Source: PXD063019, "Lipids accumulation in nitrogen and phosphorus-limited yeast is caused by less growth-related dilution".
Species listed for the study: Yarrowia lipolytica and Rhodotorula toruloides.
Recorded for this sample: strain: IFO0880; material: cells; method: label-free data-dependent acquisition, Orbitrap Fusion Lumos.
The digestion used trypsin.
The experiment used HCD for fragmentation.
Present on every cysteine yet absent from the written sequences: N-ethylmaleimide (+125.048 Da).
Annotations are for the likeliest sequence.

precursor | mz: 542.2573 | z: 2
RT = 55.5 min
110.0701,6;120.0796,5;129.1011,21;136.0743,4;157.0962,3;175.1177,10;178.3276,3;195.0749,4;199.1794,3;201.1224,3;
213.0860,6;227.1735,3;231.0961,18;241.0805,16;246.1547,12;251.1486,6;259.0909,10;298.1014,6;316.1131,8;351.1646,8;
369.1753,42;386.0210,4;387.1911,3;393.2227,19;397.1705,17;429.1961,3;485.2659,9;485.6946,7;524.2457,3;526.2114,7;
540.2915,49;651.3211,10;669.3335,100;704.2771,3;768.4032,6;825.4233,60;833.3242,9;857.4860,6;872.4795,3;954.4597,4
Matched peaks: 120.0796 immonium F, 129.1011 int GV-CO, 157.0962 int GV, 175.1177 y1, 231.0961 a2, 241.0805 b2-H2O, 246.1547 y2, 259.0909 b2, 298.1014 b3-H2O, 316.1131 b3, 393.2227 y3, 397.1705 b4-H2O, 526.2114 b5-H2O, 540.2915 y4, 651.3211 y5-H2O, 669.3335 y5, 768.4032 y6, 825.4233 y7, 954.4597 y8
Best hit: EEGVEFFAR (99%)
Mods: none
Monoisotopic mass: 1082.5033 Da
Intensity explained: 74%
Bonds covered: 8 of 8
Organism: Rhodotorula toruloides
Observed mass: 1082.500 Da
Residues whose order the peaks leave open: none